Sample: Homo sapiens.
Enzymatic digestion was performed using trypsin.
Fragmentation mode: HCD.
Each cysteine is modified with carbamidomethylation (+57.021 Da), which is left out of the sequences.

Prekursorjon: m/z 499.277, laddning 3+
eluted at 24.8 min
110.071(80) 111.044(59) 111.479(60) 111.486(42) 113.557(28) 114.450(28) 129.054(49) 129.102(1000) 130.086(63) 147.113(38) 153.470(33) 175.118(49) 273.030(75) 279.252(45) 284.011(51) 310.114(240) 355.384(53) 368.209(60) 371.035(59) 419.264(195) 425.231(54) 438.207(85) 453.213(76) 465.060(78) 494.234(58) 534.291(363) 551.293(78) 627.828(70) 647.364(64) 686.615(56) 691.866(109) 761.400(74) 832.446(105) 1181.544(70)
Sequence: IKDGHLANLN[+0.9840]GSKK
Chance of being right: 99%
PTMs: deamidation on N10; Intensity explained: 73%; Protein match: Transcription termination factor 2, mitochondrial (MTERF2, Q49AM1); Residues: 344-357; Taxon: Homo sapiens; Observed mass: 1494.809 Da; Residues the ladder does not order: D3-H5, G11-K13
Fragment matches: 110.071 imm(H), 129.102 y(1)-H2O, 130.086 y(1)-NH3, 147.113 y(1), 310.114 int(DGH), 368.209 b(7)(2+), 419.264 y(4), 425.231 b(8)(2+), 438.207 int(KDGH), 534.291 y(5), 551.293 b(5), 627.828 y(12)(2+), 647.364 y(6), 691.866 y(13)(2+), 761.400 y(7), 832.446 y(8)